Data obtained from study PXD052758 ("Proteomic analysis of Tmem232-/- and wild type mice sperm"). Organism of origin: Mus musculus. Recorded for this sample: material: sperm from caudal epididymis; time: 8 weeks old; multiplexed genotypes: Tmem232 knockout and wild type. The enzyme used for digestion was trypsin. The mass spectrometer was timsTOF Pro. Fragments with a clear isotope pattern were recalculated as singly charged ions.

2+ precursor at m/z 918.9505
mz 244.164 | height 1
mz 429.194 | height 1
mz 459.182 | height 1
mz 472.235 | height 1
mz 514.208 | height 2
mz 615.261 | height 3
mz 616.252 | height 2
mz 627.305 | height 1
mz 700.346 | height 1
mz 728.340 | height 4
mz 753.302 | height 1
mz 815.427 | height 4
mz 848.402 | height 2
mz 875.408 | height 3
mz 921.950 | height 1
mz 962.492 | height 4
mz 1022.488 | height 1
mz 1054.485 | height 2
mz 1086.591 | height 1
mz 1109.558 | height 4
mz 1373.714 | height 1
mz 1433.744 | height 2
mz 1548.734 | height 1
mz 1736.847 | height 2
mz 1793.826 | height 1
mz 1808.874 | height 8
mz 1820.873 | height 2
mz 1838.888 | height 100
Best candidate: TPTEADIFFGADNTIPK
Estimated confidence: 90%
PTMs: none
Mass error: -4.2 ppm
Share of listed intensity explained: 17%
Source protein: Calcium-binding and spermatid-specific protein 1 (Cabs1, Q8C633)
Residues: 20-36
Taxon: Mus musculus
Identified fragments: 244.164: y2 | 429.194: b4 | 615.261: b6 | 700.346: a7 | 728.340: b7 | 815.427: y8 | 875.408: b8 | 962.492: y9 | 1022.488: b9 | 1109.558: y10